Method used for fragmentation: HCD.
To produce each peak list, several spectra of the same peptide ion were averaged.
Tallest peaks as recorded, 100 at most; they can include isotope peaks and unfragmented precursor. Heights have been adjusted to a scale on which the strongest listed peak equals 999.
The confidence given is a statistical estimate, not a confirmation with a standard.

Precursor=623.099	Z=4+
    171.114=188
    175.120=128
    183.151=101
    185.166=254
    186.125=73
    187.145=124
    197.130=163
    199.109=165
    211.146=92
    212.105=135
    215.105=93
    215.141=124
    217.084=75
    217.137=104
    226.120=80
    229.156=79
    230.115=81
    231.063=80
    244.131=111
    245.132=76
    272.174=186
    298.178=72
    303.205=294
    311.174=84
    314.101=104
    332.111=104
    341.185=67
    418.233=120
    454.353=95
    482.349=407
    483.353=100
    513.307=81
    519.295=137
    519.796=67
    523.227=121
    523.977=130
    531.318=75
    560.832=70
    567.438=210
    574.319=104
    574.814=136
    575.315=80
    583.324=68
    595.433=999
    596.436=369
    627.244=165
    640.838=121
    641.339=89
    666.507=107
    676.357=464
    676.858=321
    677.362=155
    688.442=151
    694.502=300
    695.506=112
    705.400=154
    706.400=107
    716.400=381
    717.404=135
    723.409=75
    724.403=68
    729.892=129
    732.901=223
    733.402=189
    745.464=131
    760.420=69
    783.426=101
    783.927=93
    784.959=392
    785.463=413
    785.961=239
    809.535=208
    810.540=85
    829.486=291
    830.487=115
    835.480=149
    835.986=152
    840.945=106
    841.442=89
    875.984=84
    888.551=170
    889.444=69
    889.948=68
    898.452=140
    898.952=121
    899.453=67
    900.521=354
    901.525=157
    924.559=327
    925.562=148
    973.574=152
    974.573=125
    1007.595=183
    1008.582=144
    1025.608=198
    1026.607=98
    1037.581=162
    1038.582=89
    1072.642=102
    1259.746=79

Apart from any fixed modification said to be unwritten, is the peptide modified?
No, there is none to report.

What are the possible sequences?
- LRLVLVDDTLADQHAIGQIDGVK (almost certain, 99%)

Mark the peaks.
internal IG = 171.114, internal TL-CO = 187.145, internal TL-H2O = 197.130, internal VD = 215.105, internal TL = 215.141, internal DT = 217.084, y2-NH3 = 229.156, internal DD = 231.063, y3 = 303.205, internal DDT-H2O = 314.101, internal DDT = 332.111, y4 = 418.233, a4 = 454.353, b4 = 482.349, b4+i = 483.353, b9^2 = 513.307, y10^2 = 519.295, y10^2+i = 519.796, y5 = 531.318, a5 = 567.438, y11-H2O^2 = 574.319, y11-NH3^2 = 574.814, y11-NH3^2+i = 575.315, y11^2 = 583.324, b5 = 595.433, b5+i = 596.436, y12^2 = 640.838, y12^2+i = 641.339, a6 = 666.507, y13^2 = 676.357, y13^2+i = 676.858, y13^2+2i = 677.362, b6 = 694.502, b6+i = 695.506, y7 = 716.400, y7+i = 717.404, y14^2 = 732.901, y14^2+i = 733.402, y15^2 = 783.426, y15^2+i = 783.927, b7 = 809.535, b7+i = 810.540, y8 = 829.486, y8+i = 830.487, y16^2 = 840.945, y16^2+i = 841.442, y17-H2O^2 = 889.444, y17-H2O^2+i = 889.948, y17^2 = 898.452, y17^2+i = 898.952, y17^2+2i = 899.453, y9 = 900.521, y9+i = 901.525, b8 = 924.559, b8+i = 925.562, b9-H2O = 1007.595, b9-NH3 = 1008.582, b9 = 1025.608, b9+i = 1026.607, y10 = 1037.581, y10+i = 1038.582

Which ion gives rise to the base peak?
That's b5 at m/z 595.433, in other words the first 5 residues (LRLVL), charge 1+.